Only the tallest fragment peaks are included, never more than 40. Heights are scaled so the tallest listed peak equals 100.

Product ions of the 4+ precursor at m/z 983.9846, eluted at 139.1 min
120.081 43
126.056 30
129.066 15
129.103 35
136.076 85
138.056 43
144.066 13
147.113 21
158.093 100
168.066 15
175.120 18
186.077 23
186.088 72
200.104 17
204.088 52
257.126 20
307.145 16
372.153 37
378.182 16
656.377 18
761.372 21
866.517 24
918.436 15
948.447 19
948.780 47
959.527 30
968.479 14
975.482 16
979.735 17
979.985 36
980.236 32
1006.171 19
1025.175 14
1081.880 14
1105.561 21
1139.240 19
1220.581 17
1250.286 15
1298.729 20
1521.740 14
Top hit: (cam)-GAADFTAQVIVLNHPGQISNGYTPVLDC(cam)HTAHIAC(cam)K
Probability: 0.40
Explained peaks: y1 (147.113) | y2 (307.145) | y3 (378.182) | y13 (1521.740) | y13 2+ (761.372) | b2 (186.088) | b3 (257.126) | b4 (372.153) | b9 (918.436) | y1-H2O (129.103) | a2 (158.093) | p-NH3 4+ (979.735) | int. AQ (200.104) | imm F (120.081) | imm Y (136.076) | p-NH3 4+ 13C (979.985) | p-NH3 4+ 13C2 (980.236)

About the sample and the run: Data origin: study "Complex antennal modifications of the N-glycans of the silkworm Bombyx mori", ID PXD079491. Sample origin: Bombyx mori. Conditions of this sample: extract: HILIC glycopeptide enrichment, trypsin in-solution digest. Digest: trypsin. Note that the data were acquired on Q Exactive HF with HCD fragmentation.